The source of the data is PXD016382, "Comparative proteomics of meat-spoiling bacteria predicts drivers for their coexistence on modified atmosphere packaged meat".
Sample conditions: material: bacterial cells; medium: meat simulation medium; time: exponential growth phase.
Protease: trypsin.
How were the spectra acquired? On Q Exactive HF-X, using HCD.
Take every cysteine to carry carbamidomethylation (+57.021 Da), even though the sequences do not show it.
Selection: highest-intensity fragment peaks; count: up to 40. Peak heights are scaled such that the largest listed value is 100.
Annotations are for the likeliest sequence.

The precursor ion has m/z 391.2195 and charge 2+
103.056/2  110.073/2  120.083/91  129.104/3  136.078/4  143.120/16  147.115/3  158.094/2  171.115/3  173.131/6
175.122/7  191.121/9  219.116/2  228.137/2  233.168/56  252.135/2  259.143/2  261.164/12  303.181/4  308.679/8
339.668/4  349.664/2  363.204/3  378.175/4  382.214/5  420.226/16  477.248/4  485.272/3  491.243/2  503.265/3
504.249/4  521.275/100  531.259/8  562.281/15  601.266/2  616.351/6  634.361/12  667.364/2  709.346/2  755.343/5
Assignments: 175.122 (y(1) +R), 363.204 (y(3) +ST), 420.226 (y(4) +G), 521.275 (y(5) +T), 634.361 (y(6) +L), 261.164 (b(2) +FL), 158.094 (y(1)-17), 259.143 (y(2)-17), 503.265 (y(5)-18), 504.249 (y(5)-17), 252.135 (y(5)-18^2+), 616.351 (y(6)-18), 308.679 (y(6)-18^2+), 233.168 (a(2)), 382.214 (prec-18^2+), 120.083 (immonium F)
Peptide call: FLTGSTR, probability 0.99
Monoisotopic mass: 780.4130 Da; Precursor error: +14.6 ppm; Bond coverage: 5 of 6; From protein: Large ribosomal subunit protein bL31B (rpmE2, A0A1D2LJ72); Location: 23-29; Stretches of unproven order: S5-T6